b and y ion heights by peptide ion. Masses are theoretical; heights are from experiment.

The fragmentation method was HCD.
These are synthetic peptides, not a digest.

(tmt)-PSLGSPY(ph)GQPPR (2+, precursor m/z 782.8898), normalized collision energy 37
175.119 (Intensität 93) "y1"
272.172 (Intensität 24) "y2"
369.224 (Intensität 100) "y3"
414.255 (Intensität 36) "b2"
527.339 (Intensität 48) "b3"
554.305 (Intensität 9) "y5"
584.361 (Intensität 28) "b4"
671.393 (Intensität 73) "b5"
894.387 (Intensität 30) "y7"
981.419 (Intensität 17) "y8"
1038.440 (Intensität 39) "y9"
1151.525 (Intensität 11) "y10"
1196.555 (Intensität 43) "b9"
1238.557 (Intensität 13) "y11"
1390.661 (Intensität 25) "b11"

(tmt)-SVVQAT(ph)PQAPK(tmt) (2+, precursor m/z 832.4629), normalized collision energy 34
317.202 (Intensität 19) "b1"
376.276 (Intensität 20) "y1"
416.271 (Intensität 28) "b2"
473.328 (Intensität 100) "y2"
515.339 (Intensität 27) "b3"
544.366 (Intensität 31) "y3"
643.398 (Intensität 43) "b4"
672.424 (Intensität 5) "y4"
714.435 (Intensität 17) "b5"
769.477 (Intensität 83) "y5"
1191.597 (Intensität 4) "b9"

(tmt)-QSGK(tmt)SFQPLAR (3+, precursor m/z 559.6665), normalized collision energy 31
175.119 (Intensität 67) "y1"
611.353 (Intensität 100) "b7²⁺"
660.385 (Intensität 33) "y10²⁺"
716.422 (Intensität 33) "b9²⁺"
751.940 (Intensität 67) "b10²⁺"

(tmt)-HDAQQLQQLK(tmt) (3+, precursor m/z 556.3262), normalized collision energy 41
184.118 (Intensität 6) "b1²⁺"
241.632 (Intensität 37) "b2²⁺"
245.184 (Intensität 2) "y2²⁺"
277.150 (Intensität 28) "b3²⁺"
341.180 (Intensität 66) "b4²⁺"
367.229 (Intensität 25) "b1"
376.276 (Intensität 100) "y1"
405.209 (Intensität 38) "b5²⁺"
461.751 (Intensität 5) "b6²⁺"
482.256 (Intensität 74) "b2"
489.360 (Intensität 72) "y2"
553.293 (Intensität 76) "b3"
617.418 (Intensität 45) "y3"
681.352 (Intensität 87) "b4"
745.477 (Intensität 24) "y4"
809.410 (Intensität 42) "b5"
858.561 (Intensität 8) "y5"
922.494 (Intensität 9) "b6"
1050.553 (Intensität 3) "b7"

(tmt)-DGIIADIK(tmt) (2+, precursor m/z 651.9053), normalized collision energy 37
345.197 (Intensität 35) "b1"
376.276 (Intensität 42) "y1"
402.219 (Intensität 33) "b2"
489.360 (Intensität 100) "y2"
515.303 (Intensität 66) "b3"
604.387 (Intensität 20) "y3"
628.387 (Intensität 36) "b4"
675.424 (Intensität 36) "y4"
699.424 (Intensität 19) "b5"
788.508 (Intensität 31) "y5"
814.451 (Intensität 95) "b6"
901.592 (Intensität 4) "y6"
927.535 (Intensität 13) "b7"
958.613 (Intensität 22) "y7"

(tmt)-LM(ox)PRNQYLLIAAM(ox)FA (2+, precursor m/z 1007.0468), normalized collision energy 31
237.123 (Intensität 26) "y2"
343.254 (Intensität 19) "b1"
384.159 (Intensität 36) "y3"
455.196 (Intensität 12) "y4"
490.290 (Intensität 12) "b2"
526.233 (Intensität 10) "y5"
574.808 (Intensität 5) "b7²⁺"
631.350 (Intensität 21) "b8²⁺"
639.317 (Intensität 5) "y6"
687.892 (Intensität 71) "b9²⁺"
744.434 (Intensität 81) "b10²⁺"
779.952 (Intensität 95) "b11²⁺"
815.471 (Intensität 100) "b12²⁺"
857.486 (Intensität 100) "b5"
888.989 (Intensität 43) "b13²⁺"
962.523 (Intensität 10) "b14²⁺"
985.545 (Intensität 2) "b6"
1148.608 (Intensität 2) "b7"
1261.693 (Intensität 5) "b8"
1374.776 (Intensität 10) "b9"
1487.861 (Intensität 10) "b10"
1558.898 (Intensität 5) "b11"
1629.935 (Intensität 5) "b12"